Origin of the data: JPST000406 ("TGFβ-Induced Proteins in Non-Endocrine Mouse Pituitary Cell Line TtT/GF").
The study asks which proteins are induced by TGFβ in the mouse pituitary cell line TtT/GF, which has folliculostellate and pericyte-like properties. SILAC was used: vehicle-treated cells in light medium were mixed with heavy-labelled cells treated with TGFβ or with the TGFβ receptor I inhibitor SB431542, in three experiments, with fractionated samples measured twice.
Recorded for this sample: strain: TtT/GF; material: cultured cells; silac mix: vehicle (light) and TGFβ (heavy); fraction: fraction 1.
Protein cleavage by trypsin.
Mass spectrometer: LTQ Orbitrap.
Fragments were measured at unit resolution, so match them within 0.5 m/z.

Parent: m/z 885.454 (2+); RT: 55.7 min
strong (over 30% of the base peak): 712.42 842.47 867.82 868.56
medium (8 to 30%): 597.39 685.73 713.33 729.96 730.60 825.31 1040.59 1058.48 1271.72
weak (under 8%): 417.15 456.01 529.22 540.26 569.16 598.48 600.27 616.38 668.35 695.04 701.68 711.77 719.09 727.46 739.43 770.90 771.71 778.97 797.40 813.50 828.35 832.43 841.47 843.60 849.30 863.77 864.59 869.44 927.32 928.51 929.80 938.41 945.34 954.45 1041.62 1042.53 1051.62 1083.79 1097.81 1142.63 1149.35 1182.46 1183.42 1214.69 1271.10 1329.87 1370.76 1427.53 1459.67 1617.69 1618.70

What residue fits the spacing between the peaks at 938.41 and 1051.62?
Measured gap 113.21 versus residue mass 113.08: a match to leucine or isoleucine (L/I).

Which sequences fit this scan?
NDLGVGYLLLGDNDSAK(+6) [very high]

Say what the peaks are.
712.42: y7; 825.31: y8; 1058.48: b10; 1271.72: y12; 685.73: y13++; 1040.59: b10-H2O; 713.33: y7 isotope; 938.41: y9; 770.90: y15++; 928.51: b9-NH3; 1051.62: y10; 1370.76: y13; 945.34: b9; 832.43: b8; 540.26: y5; 1618.70: b16 isotope; 1617.69: b16; 1459.67: b14; 1214.69: y11

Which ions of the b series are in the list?
b8, b9, b10, b14 and b16.

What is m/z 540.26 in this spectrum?
What appears at m/z 540.26 is y5, namely the last 5 residues (NDSAK), charge 1+.

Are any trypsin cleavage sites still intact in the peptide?
Zero missed sites.

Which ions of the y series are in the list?
y5, y7, y8, y9, y10, y11, y12, y13 and y15.